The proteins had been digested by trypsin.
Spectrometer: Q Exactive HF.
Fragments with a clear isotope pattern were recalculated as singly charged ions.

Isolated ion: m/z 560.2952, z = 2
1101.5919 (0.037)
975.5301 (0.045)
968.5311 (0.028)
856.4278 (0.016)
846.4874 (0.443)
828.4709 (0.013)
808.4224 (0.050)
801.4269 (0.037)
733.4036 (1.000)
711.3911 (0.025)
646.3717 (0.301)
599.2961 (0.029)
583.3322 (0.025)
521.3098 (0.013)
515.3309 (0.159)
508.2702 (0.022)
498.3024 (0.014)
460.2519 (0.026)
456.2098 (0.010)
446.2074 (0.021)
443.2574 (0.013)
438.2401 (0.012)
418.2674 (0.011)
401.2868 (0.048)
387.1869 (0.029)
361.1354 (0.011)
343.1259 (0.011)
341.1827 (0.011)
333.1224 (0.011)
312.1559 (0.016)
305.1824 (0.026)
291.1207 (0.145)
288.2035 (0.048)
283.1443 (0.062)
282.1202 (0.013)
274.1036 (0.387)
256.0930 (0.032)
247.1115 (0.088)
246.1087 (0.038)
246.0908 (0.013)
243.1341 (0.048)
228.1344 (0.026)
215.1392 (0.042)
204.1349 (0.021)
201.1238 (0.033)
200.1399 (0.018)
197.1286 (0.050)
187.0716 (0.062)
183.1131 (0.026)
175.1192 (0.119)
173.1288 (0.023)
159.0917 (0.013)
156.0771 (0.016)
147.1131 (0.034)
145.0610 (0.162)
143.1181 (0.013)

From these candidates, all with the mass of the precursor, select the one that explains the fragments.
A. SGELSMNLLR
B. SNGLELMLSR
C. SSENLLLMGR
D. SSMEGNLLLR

SGELSMNLLR, candidate A. Matched b and y ions: 11 for A, 1 for B, 1 for C and 3 for D.

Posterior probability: 99%
Fragment annotation: 145.0610 [b2], 173.1288 [internal LS-CO], 175.1192 [y1], 183.1131 [internal LS-H2O], 187.0716 [internal GE], 200.1399 [internal NL-CO], 201.1238 [internal LS], 215.1392 [internal EL-CO], 228.1344 [internal NL], 243.1341 [internal EL], 246.0908 [internal MN], 246.1087 [a3], 256.0930 [b3-H2O], 274.1036 [b3], 288.2035 [y2], 333.1224 [internal SMN], 387.1869 [b4], 401.2868 [y3], 446.2074 [internal LSMN], 456.2098 [b5-H2O], 498.3024 [y4-NH3], 508.2702 [y9-NH3^2], 515.3309 [y4], 646.3717 [y5], 733.4036 [y6], 828.4709 [y7-H2O], 846.4874 [y7], 975.5301 [y8]